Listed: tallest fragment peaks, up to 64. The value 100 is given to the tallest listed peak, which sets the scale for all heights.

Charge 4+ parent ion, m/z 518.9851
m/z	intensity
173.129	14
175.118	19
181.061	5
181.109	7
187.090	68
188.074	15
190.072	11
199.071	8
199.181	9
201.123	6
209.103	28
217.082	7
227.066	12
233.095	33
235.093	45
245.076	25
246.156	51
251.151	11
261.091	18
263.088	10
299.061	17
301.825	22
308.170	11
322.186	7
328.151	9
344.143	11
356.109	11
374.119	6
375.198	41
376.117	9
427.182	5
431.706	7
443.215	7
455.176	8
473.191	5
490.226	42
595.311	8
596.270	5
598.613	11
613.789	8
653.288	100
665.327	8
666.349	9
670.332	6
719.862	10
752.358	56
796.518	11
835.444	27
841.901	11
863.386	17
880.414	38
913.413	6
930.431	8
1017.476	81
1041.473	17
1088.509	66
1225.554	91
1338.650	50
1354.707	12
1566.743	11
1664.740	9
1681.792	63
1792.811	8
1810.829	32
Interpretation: MMEDEVIHAHQVYDEAR [99%]
Molecular formula: C87H133N25O30S2 | From protein: BTB domain-containing protein (SMACR_09026, A0A8S9A1X6) | Position in protein: 197-213 | Protein's organism: Sordaria macrospora
Ions assigned: 175.118 -> y1; 181.109 -> HA-CO internal; 209.103 -> HA internal; 233.095 -> ME-CO internal; 235.093 -> a2; 245.076 -> b2-H2O; 246.156 -> y2; 251.151 -> IH internal; 261.091 -> ME internal; 263.088 -> b2; 322.186 -> IHA internal; 344.143 -> DEV internal; 374.119 -> b3-H2O; 375.198 -> y3; 376.117 -> MED internal; 431.706 -> y7-H2O 2+; 490.226 -> y4; 653.288 -> y5; 752.358 -> y6; 863.386 -> y7-NH3; 880.414 -> y7; 1017.476 -> y8; 1088.509 -> y9; 1225.554 -> y10; 1338.650 -> y11; 1681.792 -> y14; 1792.811 -> y15-H2O; 1810.829 -> y15

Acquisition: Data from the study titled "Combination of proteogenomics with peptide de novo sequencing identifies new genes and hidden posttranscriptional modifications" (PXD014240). Derived from Sordaria macrospora. Experimental condition: strain: R19027 (wild type); genotype: wild type; genome: PRJNA391581; material: mycelium; time: 7 days; medium: BMM liquid medium; method: trypsin digestion, pH 8. Digestion enzyme: trypsin.